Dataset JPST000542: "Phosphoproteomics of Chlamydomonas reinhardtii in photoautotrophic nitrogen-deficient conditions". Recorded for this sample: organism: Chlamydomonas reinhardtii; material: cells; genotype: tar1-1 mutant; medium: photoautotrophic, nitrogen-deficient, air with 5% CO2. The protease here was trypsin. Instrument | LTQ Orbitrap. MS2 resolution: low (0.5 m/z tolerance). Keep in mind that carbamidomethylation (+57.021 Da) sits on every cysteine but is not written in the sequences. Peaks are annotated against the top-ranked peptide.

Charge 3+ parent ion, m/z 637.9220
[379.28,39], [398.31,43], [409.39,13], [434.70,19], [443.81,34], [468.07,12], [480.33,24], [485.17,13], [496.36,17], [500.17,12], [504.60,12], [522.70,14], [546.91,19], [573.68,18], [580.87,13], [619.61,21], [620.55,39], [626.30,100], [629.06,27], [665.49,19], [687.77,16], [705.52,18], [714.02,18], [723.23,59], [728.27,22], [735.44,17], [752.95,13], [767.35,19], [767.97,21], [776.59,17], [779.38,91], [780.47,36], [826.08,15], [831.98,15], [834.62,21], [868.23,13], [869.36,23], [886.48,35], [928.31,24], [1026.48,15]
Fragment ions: 723.23 = y6 or y12++; 379.28 = y3; 886.48 = y7; 443.81 = y7++; 480.33 = y4; 928.31 = y15++ or b9-H3PO4; 869.36 = b15++ or y7-NH3; 728.27 = b7-H3PO4; 665.49 = y11++; 767.35 = b13++; 831.98 = b14-H2O++; 1026.48 = b9; 485.17 = b5-H3PO4; 468.07 = b4; 500.17 = y8++
Matches:
* GGS[+79.9663]WDDQSLYDQTFGR (prob. 0.95)
PTMs: phosphorylation on S3
Calculated mass: 1910.7472 Da
Cleavages seen: 6 of 15
Stretches of unproven order: G1-W4, D6-S8, Y10-Q12, F14-R16